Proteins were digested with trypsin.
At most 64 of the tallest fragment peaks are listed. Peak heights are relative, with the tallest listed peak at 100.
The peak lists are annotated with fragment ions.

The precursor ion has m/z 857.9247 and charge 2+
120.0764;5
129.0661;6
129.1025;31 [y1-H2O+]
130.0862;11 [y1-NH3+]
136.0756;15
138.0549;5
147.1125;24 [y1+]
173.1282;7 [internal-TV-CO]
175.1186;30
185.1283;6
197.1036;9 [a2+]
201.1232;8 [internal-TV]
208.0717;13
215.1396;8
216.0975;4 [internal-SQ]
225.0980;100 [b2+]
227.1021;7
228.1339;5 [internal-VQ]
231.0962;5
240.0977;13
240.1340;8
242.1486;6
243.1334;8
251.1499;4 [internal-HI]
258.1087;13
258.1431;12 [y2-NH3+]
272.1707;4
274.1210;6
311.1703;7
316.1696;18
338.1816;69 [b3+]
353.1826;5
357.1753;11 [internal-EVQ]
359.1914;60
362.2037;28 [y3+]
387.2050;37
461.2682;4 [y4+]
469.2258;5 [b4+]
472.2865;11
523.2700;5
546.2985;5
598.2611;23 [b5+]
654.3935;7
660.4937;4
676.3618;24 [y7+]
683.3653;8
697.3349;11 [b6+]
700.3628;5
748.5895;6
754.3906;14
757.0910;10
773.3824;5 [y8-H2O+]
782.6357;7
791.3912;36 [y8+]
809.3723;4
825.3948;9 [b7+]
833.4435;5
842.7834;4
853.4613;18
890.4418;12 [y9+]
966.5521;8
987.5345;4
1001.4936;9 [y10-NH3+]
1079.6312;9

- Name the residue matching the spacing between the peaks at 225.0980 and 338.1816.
  The gap is 113.0836, which matches leucine or isoleucine (L/I), residue mass 113.0841.

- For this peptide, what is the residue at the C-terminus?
  Lysine, K.

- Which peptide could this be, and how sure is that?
  - SHIMEVQVN(deam)GGTVSQK (confidence 0.99)

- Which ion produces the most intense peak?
  m/z 225.0980 = b2+; the first 2 residues (SH), charge 1+.